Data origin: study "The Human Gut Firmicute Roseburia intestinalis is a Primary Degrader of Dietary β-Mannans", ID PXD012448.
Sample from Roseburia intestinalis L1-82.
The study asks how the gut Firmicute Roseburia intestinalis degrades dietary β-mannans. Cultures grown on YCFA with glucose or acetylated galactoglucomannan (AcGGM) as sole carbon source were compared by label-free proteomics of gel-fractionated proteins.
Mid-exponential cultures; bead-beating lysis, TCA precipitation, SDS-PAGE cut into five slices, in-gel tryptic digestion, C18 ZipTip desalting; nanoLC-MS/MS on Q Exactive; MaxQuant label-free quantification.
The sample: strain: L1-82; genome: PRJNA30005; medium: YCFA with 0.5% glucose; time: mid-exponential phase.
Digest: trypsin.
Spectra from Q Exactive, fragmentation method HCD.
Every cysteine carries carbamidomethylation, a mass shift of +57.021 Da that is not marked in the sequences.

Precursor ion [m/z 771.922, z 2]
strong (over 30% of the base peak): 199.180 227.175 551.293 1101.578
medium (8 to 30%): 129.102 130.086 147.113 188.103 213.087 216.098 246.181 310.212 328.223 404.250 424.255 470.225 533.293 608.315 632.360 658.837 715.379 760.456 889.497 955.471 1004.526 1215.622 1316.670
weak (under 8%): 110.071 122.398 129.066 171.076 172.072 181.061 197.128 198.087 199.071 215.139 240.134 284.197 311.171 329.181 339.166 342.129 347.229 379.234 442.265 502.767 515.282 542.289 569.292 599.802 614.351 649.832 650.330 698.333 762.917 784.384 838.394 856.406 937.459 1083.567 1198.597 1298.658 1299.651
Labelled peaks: 147.113 is y1 | 246.181 is y2 | 347.229 is y3 | 404.250 is y4 | 533.293 is y5 | 632.360 is y6 | 760.456 is y7 | 889.497 is y8 | 1004.526 is y9 | 502.767 is y9^2 | 1101.578 is y10 | 551.293 is y10^2 | 1215.622 is y11 | 608.315 is y11^2 | 1316.670 is y12 | 658.837 is y12^2 | 715.379 is y13^2 | 227.175 is b2 | 328.223 is b3 | 442.265 is b4 | 129.102 is y1-H2O | 130.086 is y1-NH3 | 515.282 is y5-H2O | 614.351 is y6-H2O | 1083.567 is y10-H2O | 542.289 is y10-H2O^2 | 1198.597 is y11-NH3 | 599.802 is y11-NH3^2 | 1298.658 is y12-H2O | 1299.651 is y12-NH3 | 649.832 is y12-H2O^2 | 650.330 is y12-NH3^2 | 310.212 is b3-H2O | 424.255 is b4-H2O | 199.180 is a2 | 762.917 is p-H2O^2 | 188.103 is internal TN-CO | 197.128 is internal LT-H2O | 198.087 is internal TN-H2O | 213.087 is internal PD | 215.139 is internal LT | 216.098 is internal TN | 311.171 is internal LTN-H2O | 329.181 is internal LTN | 342.129 is internal PDE | 470.225 is internal PDEK | 569.292 is internal PDEKV | 698.333 is internal PDEKVE
Proposed sequence: LLTNPDEKVEGTVK
Reliability: 99%
Competing matches: nothing close
Intensity explained: 91%
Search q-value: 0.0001
Protein: SEC-C domain-containing protein (RIL182_01641, C7G7Y5)
Location: 39-52
Organism: Roseburia intestinalis
Residues whose order the peaks leave open: none